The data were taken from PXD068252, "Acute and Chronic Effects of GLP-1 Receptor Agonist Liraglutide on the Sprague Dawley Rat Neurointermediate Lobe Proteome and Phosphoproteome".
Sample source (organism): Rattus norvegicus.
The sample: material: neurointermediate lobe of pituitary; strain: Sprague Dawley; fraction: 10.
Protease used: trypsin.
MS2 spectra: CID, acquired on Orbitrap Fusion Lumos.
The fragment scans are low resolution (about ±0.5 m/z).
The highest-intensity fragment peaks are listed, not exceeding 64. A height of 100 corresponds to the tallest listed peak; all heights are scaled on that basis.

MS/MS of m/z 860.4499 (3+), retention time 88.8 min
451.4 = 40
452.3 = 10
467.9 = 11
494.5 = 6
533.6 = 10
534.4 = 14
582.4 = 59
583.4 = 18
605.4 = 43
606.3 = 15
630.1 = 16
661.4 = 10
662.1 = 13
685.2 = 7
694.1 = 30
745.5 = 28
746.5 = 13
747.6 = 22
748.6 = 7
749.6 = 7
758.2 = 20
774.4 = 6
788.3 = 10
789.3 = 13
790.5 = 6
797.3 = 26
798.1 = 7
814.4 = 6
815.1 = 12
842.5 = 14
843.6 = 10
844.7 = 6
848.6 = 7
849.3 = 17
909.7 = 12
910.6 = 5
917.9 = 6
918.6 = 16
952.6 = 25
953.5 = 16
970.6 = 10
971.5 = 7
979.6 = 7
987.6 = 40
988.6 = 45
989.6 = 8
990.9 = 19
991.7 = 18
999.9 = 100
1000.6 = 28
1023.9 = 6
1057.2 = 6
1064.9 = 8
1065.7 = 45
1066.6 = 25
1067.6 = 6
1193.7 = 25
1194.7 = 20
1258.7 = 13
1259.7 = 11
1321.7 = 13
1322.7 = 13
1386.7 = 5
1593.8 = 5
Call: [TMTpro]-TQAPSYLQQN[Deamidated]GVQNYMK[TMTpro]
Conf.: favoured, 65%
Other candidates: [TMTpro]-TQAPSYLQQNGVQN[Deamidated]YMK[TMTpro] [outside chance, 25%]
The doubt is over which residue is modified.
Protein match: Cullin-5 (Cul5, Q9JJ31)
Taxon: Rattus norvegicus
Fragment assignments for the first candidate: y1 (451.4), y1 13C (452.3), y5++ (494.5), b7++ (533.6), b2 (534.4), y2 (582.4), y2 13C (583.4), b3 (605.4), b3 13C (606.3), y8++ (630.1), b9++ (661.4), y9++ (694.1), y3 (745.5), y3 13C (746.5), b11++ (747.6), y10++ (758.2), b5 (789.3), b5 13C (790.5), b12++ (797.3), y11++ (814.4), y4-NH3 (842.5), b14++ (917.9), b6 (952.6), b6 13C (953.5), y5-NH3 (970.6), y5-NH3 13C (971.5), y5 (987.6), b15++ (999.9), y15++ (1023.9), b16++ (1064.9), b7 (1065.7), b7 13C (1066.6), b8 (1193.7), b8 13C (1194.7), y8 (1258.7), y8 13C (1259.7), b9 (1321.7), b9 13C (1322.7), y9 (1386.7)